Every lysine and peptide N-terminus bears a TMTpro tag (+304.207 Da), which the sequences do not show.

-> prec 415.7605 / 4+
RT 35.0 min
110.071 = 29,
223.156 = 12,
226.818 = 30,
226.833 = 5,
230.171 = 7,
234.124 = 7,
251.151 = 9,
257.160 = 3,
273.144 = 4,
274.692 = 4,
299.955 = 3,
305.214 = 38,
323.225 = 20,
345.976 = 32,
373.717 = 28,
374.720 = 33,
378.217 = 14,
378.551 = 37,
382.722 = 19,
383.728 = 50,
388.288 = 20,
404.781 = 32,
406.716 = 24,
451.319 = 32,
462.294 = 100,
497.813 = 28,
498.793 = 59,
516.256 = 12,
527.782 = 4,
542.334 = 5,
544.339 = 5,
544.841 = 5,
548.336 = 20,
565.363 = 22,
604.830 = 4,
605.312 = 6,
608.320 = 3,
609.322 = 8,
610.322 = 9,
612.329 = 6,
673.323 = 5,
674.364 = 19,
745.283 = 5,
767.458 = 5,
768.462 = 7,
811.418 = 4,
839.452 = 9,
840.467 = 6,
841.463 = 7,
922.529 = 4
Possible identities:
  AKDATNK (0.98)
Modified residues: only the fixed ones
Formula: C54[13C]21H129N13[15N]6O21
Monoisotopic mass: 1659.0137 Da
Matched intensity: 32%
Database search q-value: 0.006
Matched peaks: whole tag (305.214), b2++ (404.781), y1 (451.319), b3++ (462.294), b4++ (497.813), b5++ (548.336), y2 (565.363)

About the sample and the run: Peptides were generated by digestion with trypsin. The mass spectrometer was Orbitrap Fusion Lumos.